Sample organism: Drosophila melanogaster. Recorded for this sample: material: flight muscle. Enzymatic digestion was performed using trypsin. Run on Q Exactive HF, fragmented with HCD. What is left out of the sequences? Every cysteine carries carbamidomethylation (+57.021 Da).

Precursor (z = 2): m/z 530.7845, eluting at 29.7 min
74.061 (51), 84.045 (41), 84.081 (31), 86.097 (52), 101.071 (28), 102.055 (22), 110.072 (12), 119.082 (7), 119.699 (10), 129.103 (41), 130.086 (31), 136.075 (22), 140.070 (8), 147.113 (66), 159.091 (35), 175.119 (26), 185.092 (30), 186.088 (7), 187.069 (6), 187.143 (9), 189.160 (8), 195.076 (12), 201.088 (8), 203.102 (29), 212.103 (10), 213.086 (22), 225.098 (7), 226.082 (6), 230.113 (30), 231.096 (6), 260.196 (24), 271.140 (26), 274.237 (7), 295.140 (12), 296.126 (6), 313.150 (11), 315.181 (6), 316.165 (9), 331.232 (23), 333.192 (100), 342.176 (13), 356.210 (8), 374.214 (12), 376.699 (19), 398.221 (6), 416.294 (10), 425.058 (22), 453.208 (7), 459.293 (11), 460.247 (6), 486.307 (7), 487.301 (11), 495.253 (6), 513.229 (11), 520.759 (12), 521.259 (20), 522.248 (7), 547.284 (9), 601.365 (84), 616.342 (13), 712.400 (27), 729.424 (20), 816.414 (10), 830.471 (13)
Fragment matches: y1 (147.113), y2 (260.196), y3 (331.232), y4 (459.293), y6 (601.365), y7 (729.424), y8 (830.471), b2 (231.096), y1-H2O (129.103), y1-NH3 (130.086), y7-NH3 (712.400), b2-H2O (213.086), b5-H2O (513.229), a1 (102.055), a2 (203.102), int. QAA (271.140), int. AAQA (342.176), Imm-T (74.061), Imm-E-H2O (84.045), Imm-K-NH3 (84.081), Imm-L/I (86.097), Imm-Q (101.071)
Candidate peptides:
1) ETTQAAQALK (very high)
Calculated mass: 1059.5560 Da; Mass error: -1.5 ppm; Observed mass: 1059.554 Da; Order not shown by the fragments: E1-T2